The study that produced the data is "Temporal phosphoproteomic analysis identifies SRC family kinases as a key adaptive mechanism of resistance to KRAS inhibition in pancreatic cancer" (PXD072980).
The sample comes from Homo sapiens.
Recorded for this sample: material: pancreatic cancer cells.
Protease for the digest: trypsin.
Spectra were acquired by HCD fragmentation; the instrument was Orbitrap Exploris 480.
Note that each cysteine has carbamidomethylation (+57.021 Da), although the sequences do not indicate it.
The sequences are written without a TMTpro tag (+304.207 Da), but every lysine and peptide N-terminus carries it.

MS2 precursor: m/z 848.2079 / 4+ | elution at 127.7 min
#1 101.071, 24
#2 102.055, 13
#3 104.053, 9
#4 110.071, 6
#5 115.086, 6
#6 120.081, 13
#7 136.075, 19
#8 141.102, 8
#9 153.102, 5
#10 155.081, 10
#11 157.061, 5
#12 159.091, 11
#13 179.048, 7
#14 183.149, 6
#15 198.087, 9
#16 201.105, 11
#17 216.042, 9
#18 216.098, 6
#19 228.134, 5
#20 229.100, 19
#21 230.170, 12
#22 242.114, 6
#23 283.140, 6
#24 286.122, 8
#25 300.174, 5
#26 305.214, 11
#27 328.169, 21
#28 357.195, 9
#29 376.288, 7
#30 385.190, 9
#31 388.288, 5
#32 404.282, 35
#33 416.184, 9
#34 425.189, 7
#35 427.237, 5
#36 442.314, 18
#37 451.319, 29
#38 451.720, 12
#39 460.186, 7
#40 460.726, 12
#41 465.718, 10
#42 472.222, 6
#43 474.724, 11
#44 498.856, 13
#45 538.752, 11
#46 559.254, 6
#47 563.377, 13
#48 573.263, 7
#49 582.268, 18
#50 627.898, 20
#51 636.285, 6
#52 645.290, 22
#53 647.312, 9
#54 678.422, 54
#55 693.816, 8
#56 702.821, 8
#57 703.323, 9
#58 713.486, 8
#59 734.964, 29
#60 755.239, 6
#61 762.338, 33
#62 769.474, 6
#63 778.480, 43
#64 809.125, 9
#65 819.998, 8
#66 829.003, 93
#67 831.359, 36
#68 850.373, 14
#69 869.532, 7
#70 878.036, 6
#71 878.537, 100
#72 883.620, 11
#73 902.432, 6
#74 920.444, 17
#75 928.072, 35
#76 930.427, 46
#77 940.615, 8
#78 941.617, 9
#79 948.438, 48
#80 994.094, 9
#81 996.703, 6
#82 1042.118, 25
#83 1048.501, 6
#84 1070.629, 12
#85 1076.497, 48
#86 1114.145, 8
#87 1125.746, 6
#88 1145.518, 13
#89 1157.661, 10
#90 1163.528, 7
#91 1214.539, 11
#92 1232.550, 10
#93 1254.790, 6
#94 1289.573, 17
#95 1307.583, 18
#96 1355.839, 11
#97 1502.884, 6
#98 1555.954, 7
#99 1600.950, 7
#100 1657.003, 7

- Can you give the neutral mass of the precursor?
  Mass (neutral) 3388.802 Da, computed as (m/z − 1.00728) × 4.

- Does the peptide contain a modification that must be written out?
  Yes, this peptide has phosphorylation on Y2.

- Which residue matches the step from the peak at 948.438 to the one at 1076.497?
  The two peaks differ by 128.059; this matches glutamine (Q), residue mass 128.059.

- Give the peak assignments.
  451.319 y1 | 883.620 y2 | 442.314 y2(2+) | 996.703 y3 | 498.856 y3(2+) | 1125.746 y4 | 563.377 y4(2+) | 1254.790 y5 | 627.898 y5(2+) | 1355.839 y6 | 678.422 y6(2+) | 734.964 y7(2+) | 1555.954 y8 | 778.480 y8(2+) | 1657.003 y9 | 829.003 y9(2+) | 878.537 y10(2+) | 928.072 y11(2+) | 1042.118 y13(2+) | 1070.629 y14(2+) | 1114.145 y15(2+) | 1157.661 y16(2+) | 404.282 b1 | 647.312 b2 | 762.338 b3 | 948.438 b5 | 1076.497 b6 | 1163.528 b7 | 1307.583 b9 | 769.474 y8-H2O(2+) | 819.998 y9-H2O(2+) | 869.532 y10-H2O(2+) | 831.359 b4-H2O | 930.427 b5-H2O | 1145.518 b7-H2O | 1232.550 b8-H2O | 1289.573 b9-H2O | 376.288 a1 | 920.444 a5 | 1048.501 a6 | 155.081 int GP | 198.087 int QS-H2O | 201.105 int PM-CO | 216.098 int QS | 228.134 int VQ | 229.100 int PM | 242.114 int SGP | 286.122 int GPM | 328.169 int PMV | 385.190 int GPMV | 427.237 int PMVV | 101.071 Imm-Q | 102.055 Imm-E | 104.053 Imm-M | 136.075 Imm-Y | 216.042 Imm-Y(ph) | 305.214 whole tag

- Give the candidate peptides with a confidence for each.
  VY(+79.97)DSVQSSGPMVVTSLTEELKK (confidence 99%)